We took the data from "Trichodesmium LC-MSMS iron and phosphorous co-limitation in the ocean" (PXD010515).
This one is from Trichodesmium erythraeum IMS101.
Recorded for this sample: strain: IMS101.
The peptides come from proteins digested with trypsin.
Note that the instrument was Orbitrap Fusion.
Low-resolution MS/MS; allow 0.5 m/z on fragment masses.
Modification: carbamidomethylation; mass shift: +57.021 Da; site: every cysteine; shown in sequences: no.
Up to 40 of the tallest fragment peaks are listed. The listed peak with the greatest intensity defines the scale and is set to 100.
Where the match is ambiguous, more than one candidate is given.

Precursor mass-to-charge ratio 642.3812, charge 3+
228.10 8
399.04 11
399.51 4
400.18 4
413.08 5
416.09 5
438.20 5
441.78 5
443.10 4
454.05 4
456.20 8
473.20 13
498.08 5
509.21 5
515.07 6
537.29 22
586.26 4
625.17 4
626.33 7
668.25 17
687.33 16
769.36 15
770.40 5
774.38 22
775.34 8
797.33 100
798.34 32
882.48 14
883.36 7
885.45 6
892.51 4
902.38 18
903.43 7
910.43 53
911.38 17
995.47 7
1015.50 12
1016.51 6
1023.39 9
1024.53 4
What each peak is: 228.10: b2; 399.04: b7++; 438.20: b4; 473.20: y4; 509.21: a5; 537.29: b5; 586.26: y5; 668.25: b6; 687.33: y6; 769.36: a7; 774.38: y7; 775.34: y7 isotope; 797.33: b7; 798.34: b7 isotope; 885.45: y8-NH3; 892.51: b8-H2O; 902.38: y8; 903.43: y8 isotope; 910.43: b8; 911.38: b8 isotope; 1015.50: y9; 1016.51: y9 isotope; 1023.39: b9; 1024.53: b9 isotope
ID: ARPIVMEILQSTINVIK 0.99
Modifications: none; Calculated mass: 1924.1180 Da; Matched intensity: 82%; Backbone bonds with an ion: 11 of 16; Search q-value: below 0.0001; From protein: Pheophorbide a oxygenase (Tery_3793, Q10Y35); Precursor neutral mass: 1924.122 Da; Residues the ladder does not order: A1-R2, P3-I4, N14-K17